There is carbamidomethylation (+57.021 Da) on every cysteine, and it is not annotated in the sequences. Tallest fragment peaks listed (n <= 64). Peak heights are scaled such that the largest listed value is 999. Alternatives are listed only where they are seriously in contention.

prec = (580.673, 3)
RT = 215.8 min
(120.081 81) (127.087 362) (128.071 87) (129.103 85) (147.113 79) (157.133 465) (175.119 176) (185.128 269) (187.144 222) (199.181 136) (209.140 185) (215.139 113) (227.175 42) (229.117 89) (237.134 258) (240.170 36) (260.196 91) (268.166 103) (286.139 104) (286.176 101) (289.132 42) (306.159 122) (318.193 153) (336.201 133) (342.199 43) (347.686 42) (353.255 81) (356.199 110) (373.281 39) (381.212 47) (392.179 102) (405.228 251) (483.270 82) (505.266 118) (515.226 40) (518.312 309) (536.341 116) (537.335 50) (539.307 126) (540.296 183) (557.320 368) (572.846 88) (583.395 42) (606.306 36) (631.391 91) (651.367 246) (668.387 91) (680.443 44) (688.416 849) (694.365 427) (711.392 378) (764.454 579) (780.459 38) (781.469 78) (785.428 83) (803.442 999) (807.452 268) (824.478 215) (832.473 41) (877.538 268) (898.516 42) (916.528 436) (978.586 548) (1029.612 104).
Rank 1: HVVFGK(+43.01)IIDGLLVMR (prob. 0.99)
Mods: carbamylation on K6 | Formula: C80H134N22O19S | Share of listed intensity explained: 56% | Cleavages seen: 13 of 14 | Residues whose order the peaks leave open: H1-V2
Assigned peaks: 175.119 [y(1)], 306.159 [y(2)], 405.228 [y(3)], 518.312 [y(4)], 631.391 [y(5)], 688.416 [y(6)], 803.442 [y(7)], 916.528 [y(8)], 1029.612 [y(9)], 237.134 [b(2)], 336.201 [b(3)], 483.270 [b(4)], 540.296 [b(5)], 711.392 [b(6)], 356.199 [b(6)²⁺], 824.478 [b(7)], 668.387 [b(12)²⁺], 289.132 [y(2)-NH3], 785.428 [y(7)-H2O], 898.516 [y(8)-H2O], 318.193 [b(3)-H2O], 694.365 [b(6)-NH3], 347.686 [b(6)-NH3²⁺], 807.452 [b(7)-NH3], 209.140 [a(2)], 199.181 [int(II-CO)], 227.175 [int(II)], 229.117 [int(ID)], 286.139 [int(IDG)], 342.199 [int(IID)], 120.081 [Imm-F]

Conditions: organism=Homo sapiens. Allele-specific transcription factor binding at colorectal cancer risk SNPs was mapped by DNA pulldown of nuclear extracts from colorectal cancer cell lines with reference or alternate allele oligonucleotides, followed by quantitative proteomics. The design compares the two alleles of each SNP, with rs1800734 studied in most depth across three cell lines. The peptides come from proteins digested with trypsin. Fragmentation was done with HCD.